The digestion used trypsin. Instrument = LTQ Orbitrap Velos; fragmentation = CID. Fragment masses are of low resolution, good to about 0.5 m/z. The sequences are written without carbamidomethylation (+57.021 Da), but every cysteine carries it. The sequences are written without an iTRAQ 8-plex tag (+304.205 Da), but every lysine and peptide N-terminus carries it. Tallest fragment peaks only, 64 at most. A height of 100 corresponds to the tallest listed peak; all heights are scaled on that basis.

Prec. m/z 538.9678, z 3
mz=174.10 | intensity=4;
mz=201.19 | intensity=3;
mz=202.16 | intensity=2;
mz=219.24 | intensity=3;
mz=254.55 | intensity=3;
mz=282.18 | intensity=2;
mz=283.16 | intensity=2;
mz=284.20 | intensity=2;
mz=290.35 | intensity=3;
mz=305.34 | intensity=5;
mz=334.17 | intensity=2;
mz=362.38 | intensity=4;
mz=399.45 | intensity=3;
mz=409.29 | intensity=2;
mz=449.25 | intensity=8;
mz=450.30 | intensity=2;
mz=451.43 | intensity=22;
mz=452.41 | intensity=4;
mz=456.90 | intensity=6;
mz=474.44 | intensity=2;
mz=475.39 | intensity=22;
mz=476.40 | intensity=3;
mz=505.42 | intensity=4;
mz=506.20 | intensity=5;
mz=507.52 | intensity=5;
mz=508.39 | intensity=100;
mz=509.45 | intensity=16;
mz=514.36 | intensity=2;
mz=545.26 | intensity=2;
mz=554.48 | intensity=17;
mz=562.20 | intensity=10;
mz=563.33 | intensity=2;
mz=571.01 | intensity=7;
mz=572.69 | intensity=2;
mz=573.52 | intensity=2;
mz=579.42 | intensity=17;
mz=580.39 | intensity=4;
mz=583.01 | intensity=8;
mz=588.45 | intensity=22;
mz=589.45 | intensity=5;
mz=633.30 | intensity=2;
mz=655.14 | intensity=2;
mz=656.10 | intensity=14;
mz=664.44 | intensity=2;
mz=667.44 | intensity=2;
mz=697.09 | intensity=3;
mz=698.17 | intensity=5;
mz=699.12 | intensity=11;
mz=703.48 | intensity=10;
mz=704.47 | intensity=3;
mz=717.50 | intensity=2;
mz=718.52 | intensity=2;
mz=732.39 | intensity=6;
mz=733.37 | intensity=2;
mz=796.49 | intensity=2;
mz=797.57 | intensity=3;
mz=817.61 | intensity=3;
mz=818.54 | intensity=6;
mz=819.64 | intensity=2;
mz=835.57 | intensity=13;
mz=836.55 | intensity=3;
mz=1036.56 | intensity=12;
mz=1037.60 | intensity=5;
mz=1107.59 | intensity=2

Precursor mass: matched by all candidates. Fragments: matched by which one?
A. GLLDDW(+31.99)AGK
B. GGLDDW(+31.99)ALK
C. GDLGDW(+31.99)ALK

The answer is A, GLLDDW(+31.99)AGK. b and y ions that find a matching peak: 17 for A, 3 for B and 3 for C.

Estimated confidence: probable, 90%
Annotation: y1 +K at 451.43 | y2 +G at 508.39 | y3 +A at 579.42 | y3^2+ at 290.35 | y4 +W(+31.99) at 797.57 | y4^2+ at 399.45 | y5^2+ +D at 456.90 | y7^2+ +LD at 571.01 | b1 +G at 362.38 | b2 +L at 475.39 | b3 +L at 588.45 | b4 +D at 703.48 | b5 +D at 818.54 | b6 +W(+31.99) at 1036.56 | b7 +A at 1107.59 | b7^2+ at 554.48 | b8^2+ +G at 583.01 | y1 isotope at 452.41 | b2 isotope at 476.40 | y2 isotope at 509.45 | y3 isotope at 580.39 | b3 isotope at 589.45 | b4 isotope at 704.47 | b5 isotope at 819.64 | b6 isotope at 1037.60